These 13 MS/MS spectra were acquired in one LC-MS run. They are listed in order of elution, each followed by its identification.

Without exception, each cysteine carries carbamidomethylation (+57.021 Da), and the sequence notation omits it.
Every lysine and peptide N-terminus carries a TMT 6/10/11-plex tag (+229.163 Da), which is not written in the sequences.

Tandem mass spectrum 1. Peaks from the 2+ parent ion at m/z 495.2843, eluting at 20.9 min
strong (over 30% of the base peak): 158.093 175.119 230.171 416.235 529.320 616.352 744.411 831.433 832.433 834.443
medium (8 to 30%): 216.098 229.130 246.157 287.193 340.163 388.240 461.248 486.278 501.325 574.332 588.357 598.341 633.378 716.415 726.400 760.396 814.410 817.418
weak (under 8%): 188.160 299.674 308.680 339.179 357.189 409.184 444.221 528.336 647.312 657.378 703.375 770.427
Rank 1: GELSQAR
Posterior probability: 99%
Mods: only the fixed ones; Molecular formula: C38[13C]4H73N12[15N]O14; Intensity explained: 64%; Cleavages seen: 6 of 6; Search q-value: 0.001; Precursor neutral mass: 988.554 Da
Labelled peaks: y1 = 175.119 | b2 = 416.235 | b3 = 529.320 | b4 = 616.352 | cleaved tag = 230.171 | y1-17 = 158.093 | b5 = 744.411 | y5 = 574.332 | b4-18 = 598.341 | a5 = 716.415 | y2-17 = 229.130 | a2 = 388.240 | a3 = 501.325 | a4 = 588.357 | y4 = 461.248 | y2 = 246.157 | parent-18(2+) = 486.278 | int(SQ) = 216.098 | b5-18 = 726.400 | b1 = 287.193 | y4-17 = 444.221 | y6 = 703.375 | y3-17 = 357.189

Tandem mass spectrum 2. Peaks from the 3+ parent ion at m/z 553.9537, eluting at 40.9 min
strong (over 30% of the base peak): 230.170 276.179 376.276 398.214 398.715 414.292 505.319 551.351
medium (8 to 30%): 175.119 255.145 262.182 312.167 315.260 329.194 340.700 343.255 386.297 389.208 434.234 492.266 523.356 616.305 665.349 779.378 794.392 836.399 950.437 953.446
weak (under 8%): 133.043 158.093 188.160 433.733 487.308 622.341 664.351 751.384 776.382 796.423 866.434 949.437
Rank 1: LAHEDAECEK
Posterior probability: 99%
Mods: only the fixed ones; Molecular formula: C64[13C]8H116N16[15N]2O24S; Intensity explained: 63%; Cleavages seen: 9 of 9; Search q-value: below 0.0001; Precursor neutral mass: 1658.839 Da
Labelled peaks: b2 = 414.292 | b5(2+) = 398.214 | cleaved tag = 230.170 | y1 = 376.276 | b3(2+) = 276.179 | y2 = 505.319 | b3 = 551.351 | b1 = 343.255 | y3 = 665.349 | b4(2+) = 340.700 | a2 = 386.297 | b5-18(2+) = 389.208 | a3 = 523.356 | y4 = 794.392 | a1 = 315.260 | b6(2+) = 433.733 | y2-18 = 487.308 | imm(C(cam)) = 133.043 | y4-18 = 776.382

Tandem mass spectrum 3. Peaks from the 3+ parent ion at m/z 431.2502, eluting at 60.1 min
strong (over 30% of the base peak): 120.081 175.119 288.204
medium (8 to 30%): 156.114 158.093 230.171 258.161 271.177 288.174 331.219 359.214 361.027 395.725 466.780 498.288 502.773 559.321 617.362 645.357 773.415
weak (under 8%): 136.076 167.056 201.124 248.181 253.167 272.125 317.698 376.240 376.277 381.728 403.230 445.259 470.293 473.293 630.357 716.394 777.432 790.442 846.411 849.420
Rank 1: ERFAGVDIR
Posterior probability: 99%
Mods: only the fixed ones; Molecular formula: C54[13C]4H95N16[15N]O16; Intensity explained: 76%; Cleavages seen: 8 of 8; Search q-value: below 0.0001; Precursor neutral mass: 1290.729 Da
Labelled peaks: y2 = 288.204 | y1 = 175.119 | imm(F) = 120.081 | cleaved tag = 230.171 | b2-17 = 498.288 | b7(2+) = 502.773 | b3-17 = 645.357 | b5(2+) = 395.725 | y2-17 = 271.177 | y1-17 = 158.093 | b5-17 = 773.415 | b2(2+) = 258.161 | b1 = 359.214 | a1 = 331.219 | y5 = 559.321 | b4-17 = 716.394 | y6 = 630.357 | y7 = 777.432 | b6(2+) = 445.259 | y3 = 403.230 | b5 = 790.442 | int(GVD) = 272.125

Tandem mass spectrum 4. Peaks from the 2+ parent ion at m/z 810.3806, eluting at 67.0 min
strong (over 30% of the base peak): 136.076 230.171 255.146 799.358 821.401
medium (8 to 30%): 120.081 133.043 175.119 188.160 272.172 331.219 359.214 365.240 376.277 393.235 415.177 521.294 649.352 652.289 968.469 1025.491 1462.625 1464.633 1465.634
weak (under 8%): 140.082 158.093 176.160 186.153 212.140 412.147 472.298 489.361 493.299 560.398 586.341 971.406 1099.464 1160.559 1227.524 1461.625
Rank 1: YQQGDFGYCPR
Posterior probability: 99%
Mods: only the fixed ones; Molecular formula: C69[13C]4H103N18[15N]O21S; Intensity explained: 74%; Cleavages seen: 8 of 10; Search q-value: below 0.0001; Precursor neutral mass: 1618.747 Da
Labelled peaks: cleaved tag = 230.171 | y6 = 799.358 | b5 = 821.401 | y2-17 = 255.146 | imm(Y) = 136.076 | b1 = 393.235 | b7 = 1025.491 | y2 = 272.172 | a1 = 365.240 | b2 = 521.294 | imm(C(cam)) = 133.043 | y3-17 = 415.177 | imm(F) = 120.081 | y1 = 175.119 | b3 = 649.352 | y5 = 652.289 | b6 = 968.469 | y8 = 971.406 | y1-17 = 158.093 | a2 = 493.299 | y10 = 1227.524 | y9 = 1099.464

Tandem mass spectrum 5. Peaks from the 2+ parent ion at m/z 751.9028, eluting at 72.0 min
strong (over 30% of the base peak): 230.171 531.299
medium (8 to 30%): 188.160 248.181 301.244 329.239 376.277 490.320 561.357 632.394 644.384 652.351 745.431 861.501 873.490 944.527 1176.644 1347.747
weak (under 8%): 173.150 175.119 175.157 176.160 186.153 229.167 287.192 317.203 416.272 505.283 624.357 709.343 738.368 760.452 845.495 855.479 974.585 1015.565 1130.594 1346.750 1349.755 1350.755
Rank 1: STSFISCDK
Posterior probability: 90%
Mods: only the fixed ones; Molecular formula: C59[13C]8H109N13[15N]2O21S; Intensity explained: 37%; Cleavages seen: 5 of 8; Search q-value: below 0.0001; Precursor neutral mass: 1501.791 Da
Labelled peaks: cleaved tag = 230.171 | y1 = 376.277 | b4 = 652.351 | b3 = 505.283 | a4 = 624.357 | y4 = 738.368 | b1 = 317.203

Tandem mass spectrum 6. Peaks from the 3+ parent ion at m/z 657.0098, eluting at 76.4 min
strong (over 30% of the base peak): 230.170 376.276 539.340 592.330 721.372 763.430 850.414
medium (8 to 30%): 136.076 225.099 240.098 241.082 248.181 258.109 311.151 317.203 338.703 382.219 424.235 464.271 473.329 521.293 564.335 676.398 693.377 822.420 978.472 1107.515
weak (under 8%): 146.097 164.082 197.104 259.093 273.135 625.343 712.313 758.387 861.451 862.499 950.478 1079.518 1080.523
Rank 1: SFGAEEQEVSHYK
Posterior probability: 99%
Mods: only the fixed ones; Molecular formula: C82[13C]8H135N19[15N]2O28; Intensity explained: 87%; Cleavages seen: 12 of 12; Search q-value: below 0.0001; Precursor neutral mass: 1968.008 Da
Labelled peaks: y2 = 539.340 | y1 = 376.276 | b5 = 721.372 | cleaved tag = 230.170 | b4 = 592.330 | b6 = 850.414 | y4 = 763.430 | b3 = 521.293 | b7 = 978.472 | y3 = 676.398 | y3(2+) = 338.703 | b8 = 1107.515 | int(SH) = 225.099 | a5 = 693.377 | int(EQ) = 258.109 | int(EE-18) = 241.082 | int(EQ-18) = 240.098 | b2 = 464.271 | b1 = 317.203 | imm(Y) = 136.076 | a6 = 822.420 | a4 = 564.335 | y4(2+) = 382.219 | y5 = 862.499 | a7 = 950.478 | a8 isotope = 1080.523 | a8 = 1079.518 | int(SH-28) = 197.104 | int(EE) = 259.093

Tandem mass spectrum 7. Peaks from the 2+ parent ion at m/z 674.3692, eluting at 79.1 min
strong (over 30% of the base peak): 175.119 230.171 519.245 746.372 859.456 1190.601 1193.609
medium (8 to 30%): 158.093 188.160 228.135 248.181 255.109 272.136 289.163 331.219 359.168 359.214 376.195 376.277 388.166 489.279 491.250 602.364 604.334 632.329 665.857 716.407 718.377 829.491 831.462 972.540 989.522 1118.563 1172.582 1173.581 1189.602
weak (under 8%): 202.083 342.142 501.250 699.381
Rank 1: ECLNLLSNR
Posterior probability: 99%
Mods: only the fixed ones; Molecular formula: C53[13C]4H99N16[15N]O18S; Intensity explained: 75%; Cleavages seen: 8 of 8; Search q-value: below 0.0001; Precursor neutral mass: 1346.724 Da
Labelled peaks: b4 = 746.372 | cleaved tag = 230.171 | y1 = 175.119 | b5 = 859.456 | b2 = 519.245 | y8 = 989.522 | b1 = 359.214 | b3 = 632.329 | a1 = 331.219 | a5 = 831.462 | y2-17 = 272.136 | b6 = 972.540 | int(CLN) = 388.166 | y1-17 = 158.093 | y3 = 376.195 | a4 = 718.377 | y6 = 716.407 | a3 = 604.334 | a2 = 491.250 | y7 = 829.491 | parent-17(2+) = 665.857 | y3-17 = 359.168 | y5 = 602.364 | y2 = 289.163 | int(LN) = 228.135 | y4 = 489.279 | int(SN) = 202.083 | int(CLNL) = 501.250 | y6-17 = 699.381

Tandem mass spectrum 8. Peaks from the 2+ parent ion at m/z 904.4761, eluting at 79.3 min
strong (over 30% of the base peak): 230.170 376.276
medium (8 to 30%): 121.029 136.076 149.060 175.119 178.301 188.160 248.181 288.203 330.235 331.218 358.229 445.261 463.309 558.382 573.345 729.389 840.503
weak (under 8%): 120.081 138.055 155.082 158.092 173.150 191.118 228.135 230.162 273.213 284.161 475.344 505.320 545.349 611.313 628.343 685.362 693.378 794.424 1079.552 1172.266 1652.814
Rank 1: QSFTTVADTPENLR
Posterior probability: 99%
Mods: only the fixed ones; Molecular formula: C75[13C]4H127N20[15N]O27; Intensity explained: 44%; Cleavages seen: 8 of 13; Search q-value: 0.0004; Precursor neutral mass: 1806.938 Da
Labelled peaks: cleaved tag = 230.170 | y1 = 175.119 | y6 = 729.389 | b1 = 358.229 | b2 = 445.261 | y2 = 288.203 | a1 = 330.235 | b5 = 794.424 | b8 = 1079.552 | b4 = 693.378 | imm(F) = 120.081 | y5 = 628.343 | y5-17 = 611.313 | y1-17 = 158.092

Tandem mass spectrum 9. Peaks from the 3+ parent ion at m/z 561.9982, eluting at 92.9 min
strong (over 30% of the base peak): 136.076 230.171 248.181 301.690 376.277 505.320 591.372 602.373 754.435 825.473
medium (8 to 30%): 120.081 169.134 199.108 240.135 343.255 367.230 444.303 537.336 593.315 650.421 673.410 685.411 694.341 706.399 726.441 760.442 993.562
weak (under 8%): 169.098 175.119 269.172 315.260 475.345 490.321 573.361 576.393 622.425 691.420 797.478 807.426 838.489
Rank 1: LTFYAVSAPEK
Posterior probability: 99%
Mods: only the fixed ones; Molecular formula: C74[13C]8H128N14[15N]2O21; Intensity explained: 77%; Cleavages seen: 10 of 10; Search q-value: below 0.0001; Precursor neutral mass: 1682.973 Da
Labelled peaks: y1 = 376.277 | y3 = 602.373 | b4 = 754.435 | cleaved tag = 230.171 | b5 = 825.473 | b3 = 591.372 | imm(Y) = 136.076 | y2 = 505.320 | y3(2+) = 301.690 | b2 = 444.303 | b1 = 343.255 | a4 = 726.441 | y5 = 760.442 | imm(F) = 120.081 | b7-18 = 993.562 | y4 = 673.410 | int(AP) = 169.098 | a1 = 315.260 | a5 = 797.478 | b3-18 = 573.361

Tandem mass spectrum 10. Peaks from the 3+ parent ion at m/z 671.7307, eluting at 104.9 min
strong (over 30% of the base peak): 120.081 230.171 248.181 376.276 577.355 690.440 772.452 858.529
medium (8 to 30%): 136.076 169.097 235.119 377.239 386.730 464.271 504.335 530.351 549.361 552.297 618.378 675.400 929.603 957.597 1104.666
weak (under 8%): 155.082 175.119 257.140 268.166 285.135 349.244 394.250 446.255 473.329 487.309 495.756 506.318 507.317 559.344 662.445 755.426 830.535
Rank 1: FSILPAVFHPGNQK
Posterior probability: 99%
Mods: only the fixed ones; Molecular formula: C90[13C]8H151N21[15N]2O22; Intensity explained: 82%; Cleavages seen: 12 of 13; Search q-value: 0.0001; Precursor neutral mass: 2012.170 Da
Labelled peaks: b4 = 690.440 | y5 = 772.452 | cleaved tag = 230.171 | imm(F) = 120.081 | b6 = 858.529 | b3 = 577.355 | y1 = 376.276 | b7 = 957.597 | y4 = 675.400 | b2 = 464.271 | a3 = 549.361 | y3 = 618.378 | b1 = 377.239 | y5(2+) = 386.730 | b8 = 1104.666 | y2 = 504.335 | int(HP) = 235.119 | a7 = 929.603 | int(PA) = 169.097 | int(PAVFH) = 552.297 | b3-18 = 559.344 | int(FH-28) = 257.140 | int(FH) = 285.135 | b12(2+) = 755.426 | a6 = 830.535 | int(PAV) = 268.166 | a1 = 349.244 | a4 = 662.445 | int(PG) = 155.082 | y2-17 = 487.309

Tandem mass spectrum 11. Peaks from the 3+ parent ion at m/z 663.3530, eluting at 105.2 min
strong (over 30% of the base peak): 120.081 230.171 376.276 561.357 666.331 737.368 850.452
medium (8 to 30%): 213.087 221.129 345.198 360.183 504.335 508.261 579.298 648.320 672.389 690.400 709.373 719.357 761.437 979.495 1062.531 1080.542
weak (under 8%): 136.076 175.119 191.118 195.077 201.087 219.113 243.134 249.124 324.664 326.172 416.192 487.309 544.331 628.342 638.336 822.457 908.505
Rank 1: DYASALETFAEGQK
Posterior probability: 99%
Mods: only the fixed ones; Molecular formula: C83[13C]8H140N18[15N]2O29; Intensity explained: 92%; Cleavages seen: 13 of 13; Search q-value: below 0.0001; Precursor neutral mass: 1987.037 Da
Labelled peaks: b5 = 737.368 | y3 = 561.357 | imm(F) = 120.081 | b6 = 850.452 | y1 = 376.276 | b4 = 666.331 | cleaved tag = 230.171 | y4 = 690.400 | b7 = 979.495 | y5 = 761.437 | b4-18 = 648.320 | b8-18 = 1062.531 | b5-18 = 719.357 | b3 = 579.298 | y2 = 504.335 | a5 = 709.373 | b2 = 508.261 | int(TF-28) = 221.129 | b8 = 1080.542 | y4-18 = 672.389 | b1 = 345.198 | y2-17 = 487.309 | y6 = 908.505 | int(AE) = 201.087 | imm(Y) = 136.076 | int(TF) = 249.124 | int(FA-28) = 191.118 | int(LE) = 243.134 | y3-17 = 544.331 | a4 = 638.336 | a6 = 822.457 | int(FA) = 219.113

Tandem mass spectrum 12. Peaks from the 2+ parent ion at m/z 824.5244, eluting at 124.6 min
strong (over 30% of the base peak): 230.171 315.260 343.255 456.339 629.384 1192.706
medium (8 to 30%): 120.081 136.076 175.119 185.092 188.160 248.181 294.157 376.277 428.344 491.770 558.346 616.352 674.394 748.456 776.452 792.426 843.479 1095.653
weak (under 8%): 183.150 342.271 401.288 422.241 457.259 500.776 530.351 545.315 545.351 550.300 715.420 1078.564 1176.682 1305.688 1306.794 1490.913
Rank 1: LIPPLNQLELLR
Posterior probability: 90%
Mods: only the fixed ones; Molecular formula: C74[13C]4H135N18[15N]O19; Intensity explained: 52%; Cleavages seen: 5 of 11; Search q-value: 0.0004; Precursor neutral mass: 1647.034 Da
Labelled peaks: cleaved tag = 230.171 | b1 = 343.255 | a1 = 315.260 | y10 = 1192.706 | b2 = 456.339 | y1 = 175.119 | a2 = 428.344 | y9 = 1095.653 | int(PPLNQ) = 550.300 | int(PPLN) = 422.241 | y3 = 401.288

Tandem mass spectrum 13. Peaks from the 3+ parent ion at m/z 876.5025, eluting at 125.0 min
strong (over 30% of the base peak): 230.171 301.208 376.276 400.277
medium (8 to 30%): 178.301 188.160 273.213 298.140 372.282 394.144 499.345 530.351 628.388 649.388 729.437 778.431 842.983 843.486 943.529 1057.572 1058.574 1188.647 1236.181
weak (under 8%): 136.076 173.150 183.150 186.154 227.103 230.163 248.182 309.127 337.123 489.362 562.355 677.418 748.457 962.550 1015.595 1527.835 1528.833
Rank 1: AVVETVDNLLRPEALESWK
Posterior probability: 99%
Mods: only the fixed ones; Molecular formula: C113[13C]8H197N27[15N]2O35; Intensity explained: 74%; Cleavages seen: 13 of 18; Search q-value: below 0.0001; Precursor neutral mass: 2626.486 Da
Labelled peaks: cleaved tag = 230.171 | b1 = 301.208 | b2 = 400.277 | y1 = 376.276 | b4 = 628.388 | a1 = 273.213 | b3 = 499.345 | y12(2+) isotope = 843.486 | b5 = 729.437 | a2 = 372.282 | y8 = 1188.647 | b7 = 943.529 | y12(2+) = 842.983 | y3 = 649.388 | b8 isotope = 1058.574 | b8 = 1057.572 | y4 = 778.431 | int(PEA) = 298.140 | int(PE) = 227.103 | y6 = 962.550 | y2 = 562.355

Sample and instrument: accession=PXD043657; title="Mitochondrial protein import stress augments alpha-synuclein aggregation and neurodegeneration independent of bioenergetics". organism=Mus musculus. The sample: material: spinal cord, Triton X-100 insoluble fraction; extract: 0.5% Triton X-100 insoluble fraction. The protease here was trypsin. The spectra were recorded on Orbitrap Fusion Lumos.